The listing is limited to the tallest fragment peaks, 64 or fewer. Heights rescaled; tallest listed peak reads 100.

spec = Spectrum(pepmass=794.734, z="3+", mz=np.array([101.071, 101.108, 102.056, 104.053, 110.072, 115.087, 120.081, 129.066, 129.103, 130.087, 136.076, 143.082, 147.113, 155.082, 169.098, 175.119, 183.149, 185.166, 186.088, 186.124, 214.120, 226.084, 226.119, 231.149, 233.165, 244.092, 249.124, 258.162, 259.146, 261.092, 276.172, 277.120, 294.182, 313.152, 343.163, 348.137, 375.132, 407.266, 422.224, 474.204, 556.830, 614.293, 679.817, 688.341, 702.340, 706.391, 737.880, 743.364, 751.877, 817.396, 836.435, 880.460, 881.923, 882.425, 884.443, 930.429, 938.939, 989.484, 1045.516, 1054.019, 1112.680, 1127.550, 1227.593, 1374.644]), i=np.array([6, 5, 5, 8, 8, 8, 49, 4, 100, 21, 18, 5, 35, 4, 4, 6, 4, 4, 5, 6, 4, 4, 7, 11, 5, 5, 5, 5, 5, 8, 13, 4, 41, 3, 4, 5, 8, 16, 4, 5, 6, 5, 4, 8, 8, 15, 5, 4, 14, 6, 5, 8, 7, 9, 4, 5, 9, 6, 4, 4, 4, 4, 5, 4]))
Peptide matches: {"KFEFQRPYGSYVMENVLFK": "very high"}
Calculated monoisotopic mass: 2381.1878 Da
Matched intensity: 75%
Bond coverage: 11 of 18
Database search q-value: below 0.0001
Source protein: 2-methylcitrate dehydratase (NCU00680, Q7SHX3)
Position in protein: 338-356
Organism: Neurospora crassa
Precursor neutral mass: 2381.180 Da
Fragment ions: 101.071 -> Imm-Q, 101.108 -> a1+, 102.056 -> Imm-E, 104.053 -> Imm-M, 120.081 -> Imm-F, 129.103 -> y1-H2O+, 130.087 -> y1-NH3+, 136.076 -> Imm-Y, 147.113 -> y1+, 186.124 -> int NV-CO, 214.120 -> int NV, 226.084 -> int EN-H2O, 244.092 -> int EN, 249.124 -> int FE-CO, 258.162 -> b2-H2O+, 259.146 -> b2-NH3+, 261.092 -> int ME, 276.172 -> b2+, 277.120 -> int FE, 294.182 -> y2+, 343.163 -> int ENV, 375.132 -> int MEN, 407.266 -> y3+, 474.204 -> int VMEN, 702.340 -> b11++, 743.364 -> b12-NH3++, 751.877 -> b12++, 817.396 -> b13++, 836.435 -> b6+, 880.460 -> y7+, 881.923 -> b14++, 882.425 -> b14++ 13C, 930.429 -> b15-NH3++, 938.939 -> b15++, 1045.516 -> y17-NH3++, 1054.019 -> y17++, 1127.550 -> y18++

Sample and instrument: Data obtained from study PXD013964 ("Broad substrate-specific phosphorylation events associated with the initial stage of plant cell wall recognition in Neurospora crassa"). Organism of origin: Neurospora crassa. Conditions of this sample: strain: FGSC 2489; genotype: wild type; medium: Vogel's salts, pre-grown on 2% sucrose; treatment: D-galacturonic acid + L-rhamnose; dose: 1 mM each; time: 2 minute. Proteolytic enzyme: trypsin. Mass spectrometer used: Q Exactive.